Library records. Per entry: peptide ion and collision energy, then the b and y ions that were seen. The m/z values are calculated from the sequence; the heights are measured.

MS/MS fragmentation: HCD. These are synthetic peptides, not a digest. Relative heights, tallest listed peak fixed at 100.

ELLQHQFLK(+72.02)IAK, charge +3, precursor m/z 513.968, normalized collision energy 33
147.113|100 "y1"
218.150|49 "y2"
243.134|24 "b2"
311.171|24 "b5^2"
331.234|40 "y3"
528.814|68 "y8^2"
531.350|61 "y4"
644.434|26 "y5"
649.385|22 "y10^2"
791.503|33 "y6"
919.561|29 "y7"

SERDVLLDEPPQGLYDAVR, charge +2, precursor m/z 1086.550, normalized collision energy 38
175.119|33 "y1"
217.082|10 "b2"
274.187|3 "y2"
345.224|64 "y3"
373.183|10 "b3"
460.251|5 "y4"
488.210|23 "b4"
558.296|5 "y10^2"
587.278|6 "b5"
623.315|5 "y5"
700.362|12 "b6"
793.420|8 "y7"
813.446|10 "b7"
921.479|3 "y8"
928.473|100 "b8"
978.513|7 "y17^2"
1018.532|7 "y9"
1057.516|38 "b9"
1115.584|78 "y10"
1154.569|3 "b10"
1244.627|35 "y11"
1359.654|10 "y12"
1436.702|4 "b13"
1472.738|9 "y13"
1585.822|6 "y14"
1684.891|4 "y15"
1799.917|2 "y16"
1827.876|8 "b16"

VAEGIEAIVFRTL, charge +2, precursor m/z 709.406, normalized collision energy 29
132.102|2 "y1"
171.113|61 "b2"
233.150|7 "y2"
300.155|30 "b3"
357.177|35 "b4"
389.251|21 "y3"
470.261|19 "b5"
536.319|46 "y4"
593.335|2 "b11^2"
599.304|8 "b6"
624.353|2 "y11^2"
635.388|76 "y5"
670.341|14 "b7"
748.472|47 "y6"
783.425|7 "b8"
819.509|56 "y7"
882.493|2 "b9"
948.551|100 "y8"
1061.635|12 "y9"
1118.657|34 "y10"
1185.663|3 "b11"
1247.699|15 "y11"
1318.737|5 "y12"

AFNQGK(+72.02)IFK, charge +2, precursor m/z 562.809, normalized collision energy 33
147.113|27 "y1"
219.113|37 "b2"
294.181|47 "y2"
333.156|9 "b3"
396.734|2 "y6^2"
407.265|25 "y3"
453.756|3 "y7^2"
461.214|2 "b4"
518.236|2 "b5"
527.290|2 "y8^2"
607.381|11 "y4"
664.403|76 "y5"
718.352|2 "b6"
792.461|33 "y6"
906.504|100 "y7"
1053.573|5 "y8"

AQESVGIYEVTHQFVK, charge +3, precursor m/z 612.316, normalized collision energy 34
147.113|27 "y1"
197.128|1 "y3^2"
200.103|75 "b2"
246.181|10 "y2"
261.158|4 "y4^2"
329.146|11 "b3"
329.687|2 "y5^2"
380.211|3 "y6^2"
393.250|12 "y3"
416.178|3 "b4"
429.745|3 "y7^2"
494.267|3 "y8^2"
515.246|2 "b5"
521.308|19 "y4"
575.798|30 "y9^2"
632.340|4 "y10^2"
658.367|29 "y5"
660.851|30 "y11^2"
710.385|8 "y12^2"
753.901|8 "y13^2"
759.415|47 "y6"
818.422|8 "y14^2"
858.483|37 "y7"
987.526|45 "y8"
1076.526|5 "b10"
1150.589|100 "y9"
1263.673|10 "y10"
1320.695|33 "y11"
1419.763|3 "y12"

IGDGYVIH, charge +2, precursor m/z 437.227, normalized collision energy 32
156.077|97 "y1"
171.113|17 "b2"
269.161|65 "y2"
286.140|3 "b3"
368.229|16 "y3"
506.225|4 "b5"
531.293|6 "y4"
588.314|15 "y5"
605.293|7 "b6"
703.341|14 "y6"
760.362|100 "y7"